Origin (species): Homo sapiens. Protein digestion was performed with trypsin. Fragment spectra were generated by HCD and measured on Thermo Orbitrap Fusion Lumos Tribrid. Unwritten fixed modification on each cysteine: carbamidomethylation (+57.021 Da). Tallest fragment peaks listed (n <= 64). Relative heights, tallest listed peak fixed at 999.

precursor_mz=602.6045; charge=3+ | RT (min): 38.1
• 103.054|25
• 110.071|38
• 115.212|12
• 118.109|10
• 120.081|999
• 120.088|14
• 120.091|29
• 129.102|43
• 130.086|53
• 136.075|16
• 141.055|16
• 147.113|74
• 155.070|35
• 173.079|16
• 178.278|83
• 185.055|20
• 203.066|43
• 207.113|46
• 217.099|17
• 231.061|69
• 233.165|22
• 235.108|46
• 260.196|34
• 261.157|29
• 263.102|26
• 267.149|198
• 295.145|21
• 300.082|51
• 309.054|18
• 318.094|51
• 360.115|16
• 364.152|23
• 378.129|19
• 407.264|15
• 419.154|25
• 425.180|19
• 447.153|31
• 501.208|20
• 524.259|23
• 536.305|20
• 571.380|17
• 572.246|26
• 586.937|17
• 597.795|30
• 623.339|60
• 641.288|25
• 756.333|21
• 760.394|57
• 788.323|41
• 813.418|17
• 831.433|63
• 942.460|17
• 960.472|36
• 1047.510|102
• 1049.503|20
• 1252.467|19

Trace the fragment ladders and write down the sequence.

With a charge of 3+, the precursor at m/z 602.6045 amounts to 1804.792 Da as a neutral molecule.

y ladder (C-terminus first), start = water + proton (19.018):
y1 147.113: +128.095 = K
y2 260.196: +113.083 = L/I
y3 407.264: +147.068 = F
y4 536.305: +129.041 = E
y5 623.339: +87.034 = S
y6 760.394: +137.055 = H
y7 831.433: +71.039 = A
y8 960.472: +129.039 = E
y9 1047.510: +87.038 = S
What is left from the last y ion to MH+: 758.29 = unidentified residues

Result: [758.29 Da]SEAHSEFLK, incomplete where a mass is shown. Mass does not tell L from I, so L stands for either.

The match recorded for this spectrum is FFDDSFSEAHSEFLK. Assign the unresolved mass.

The gap of 758.29 is FFDDSF, calculated 758.291.
The peptide's calculated mass is 1804.794 Da.

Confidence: near certain, 99%
Fragment ions:
120.081: immonium F
267.149: a2
1047.510: y9
147.113: y1
231.061: DD internal
831.433: y7
623.339: y5
760.394: y6
130.086: y1-NH3
318.094: DDS internal
300.082: DDS-H2O internal
207.113: SF-CO internal
235.108: SF internal
129.102: y1-H2O
203.066: DS internal
110.071: immonium H
960.472: y8
260.196: y2
597.795: y10++
261.157: FL internal
263.102: FD internal
524.259: y9++
364.152: FSE internal
233.165: FL-CO internal
295.145: b2
756.333: y13++
501.208: HSEF internal
536.305: y4
185.055: DS-H2O internal
378.129: FDD internal
425.180: SEAH internal
942.460: y8-H2O
813.418: y7-H2O
407.264: y3